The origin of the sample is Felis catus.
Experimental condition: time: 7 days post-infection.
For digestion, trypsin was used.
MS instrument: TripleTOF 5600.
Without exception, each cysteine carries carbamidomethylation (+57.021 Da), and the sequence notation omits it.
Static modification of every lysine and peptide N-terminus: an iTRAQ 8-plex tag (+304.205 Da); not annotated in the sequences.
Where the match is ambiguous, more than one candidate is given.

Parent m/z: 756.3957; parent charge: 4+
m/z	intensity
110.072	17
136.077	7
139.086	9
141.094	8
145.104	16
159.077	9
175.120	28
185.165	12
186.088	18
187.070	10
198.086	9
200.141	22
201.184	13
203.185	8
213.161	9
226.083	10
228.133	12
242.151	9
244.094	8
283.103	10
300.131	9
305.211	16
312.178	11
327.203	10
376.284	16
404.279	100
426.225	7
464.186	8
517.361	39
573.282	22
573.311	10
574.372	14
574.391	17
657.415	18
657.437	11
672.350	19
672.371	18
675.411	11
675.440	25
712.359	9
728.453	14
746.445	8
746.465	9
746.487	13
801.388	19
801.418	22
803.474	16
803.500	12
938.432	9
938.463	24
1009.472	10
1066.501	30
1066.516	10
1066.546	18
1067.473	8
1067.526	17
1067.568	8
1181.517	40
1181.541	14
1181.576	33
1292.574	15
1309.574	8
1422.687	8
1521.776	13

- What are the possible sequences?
  1) VLGTAGTGEGQNIVLQNGAHEVFNHR, probability 0.99

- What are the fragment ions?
  110.072 = immonium H, 159.077 = internal GT, 175.120 = y1, 185.165 = internal IV-CO, 186.088 = internal GQ, 187.070 = internal GE, 200.141 = internal NI-CO, 213.161 = internal IV, 226.083 = internal GEG-H2O, 228.133 = internal NI, 242.151 = internal LQ, 244.094 = internal GEG, 300.131 = internal GQN, 305.211 = tag ion, 312.178 = y2, 327.203 = internal NIV, 376.284 = a1, 404.279 = b1, 426.225 = y3, 517.361 = b2, 573.282 = y4, 574.391 = b3, 657.415 = b4-H2O, 672.350 = y5, 675.440 = b4, 728.453 = b5-H2O, 746.465 = b5, 801.388 = y6, 803.500 = b6, 938.463 = y7, 1066.516 = y9